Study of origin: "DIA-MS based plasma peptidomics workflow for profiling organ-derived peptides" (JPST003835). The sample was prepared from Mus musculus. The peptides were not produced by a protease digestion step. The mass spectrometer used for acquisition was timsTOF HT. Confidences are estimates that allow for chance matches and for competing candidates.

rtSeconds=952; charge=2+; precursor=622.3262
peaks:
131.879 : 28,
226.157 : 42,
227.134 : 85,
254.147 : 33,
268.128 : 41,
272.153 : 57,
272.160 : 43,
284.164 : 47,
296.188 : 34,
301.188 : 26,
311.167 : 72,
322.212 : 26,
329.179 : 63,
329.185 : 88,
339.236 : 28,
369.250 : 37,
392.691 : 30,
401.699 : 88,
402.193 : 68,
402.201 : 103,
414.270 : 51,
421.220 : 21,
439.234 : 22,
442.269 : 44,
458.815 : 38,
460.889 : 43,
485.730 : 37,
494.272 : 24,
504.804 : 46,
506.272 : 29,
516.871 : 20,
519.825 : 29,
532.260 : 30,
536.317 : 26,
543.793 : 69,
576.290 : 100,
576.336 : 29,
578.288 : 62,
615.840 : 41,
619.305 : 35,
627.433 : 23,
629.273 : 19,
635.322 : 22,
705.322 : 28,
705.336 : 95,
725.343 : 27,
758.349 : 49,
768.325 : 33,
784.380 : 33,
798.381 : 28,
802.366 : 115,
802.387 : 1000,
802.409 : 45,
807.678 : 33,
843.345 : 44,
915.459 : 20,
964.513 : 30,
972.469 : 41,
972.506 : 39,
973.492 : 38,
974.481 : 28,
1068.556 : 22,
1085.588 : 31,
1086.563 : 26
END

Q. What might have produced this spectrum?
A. GTLGIPEHTYR 0.99

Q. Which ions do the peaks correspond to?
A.
802.387	y6+
576.290	y4+
705.336	y5+
329.185	b4+
401.699	y6++
311.167	b4-H2O+
442.269	b5+
272.160	b3+
972.506	y8+
254.147	b3-H2O+
784.380	y6-H2O+
1085.588	y9+
392.691	y6-H2O++
301.188	a4+
439.234	y3+
1068.556	y9-NH3+
421.220	y3-H2O+
915.459	y7+

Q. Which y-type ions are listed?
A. y3, y4, y5, y6, y7, y8 and y9.

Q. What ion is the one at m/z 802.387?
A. m/z 802.387: y6+, the last 6 residues (PEHTYR), charge 1+.

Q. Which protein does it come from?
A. Thy-1 membrane glycoprotein (Thy1, P01831), residues 66 to 76.

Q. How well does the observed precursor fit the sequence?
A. The calculated m/z equals 622.3251; accordingly, the error equals +1.7 ppm.